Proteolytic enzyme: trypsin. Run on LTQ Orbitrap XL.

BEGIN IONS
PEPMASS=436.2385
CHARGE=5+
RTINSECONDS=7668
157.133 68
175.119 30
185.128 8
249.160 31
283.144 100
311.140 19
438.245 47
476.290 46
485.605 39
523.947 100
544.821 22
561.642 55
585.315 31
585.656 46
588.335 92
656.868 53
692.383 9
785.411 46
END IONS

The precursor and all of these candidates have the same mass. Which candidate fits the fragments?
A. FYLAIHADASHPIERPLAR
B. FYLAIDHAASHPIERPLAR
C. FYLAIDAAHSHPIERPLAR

Option C.

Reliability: 99%
Assigned peaks:
523.947: y14+++
283.144: a2
588.335: y10++
157.133: int. LA-CO
561.642: y15+++
656.868: y11++
438.245: y11+++
785.411: y14++
476.290: y8++
485.605: y13+++
585.315: y16+++
175.119: y1
544.821: y9++
311.140: b2
692.383: y12++
185.128: int. LA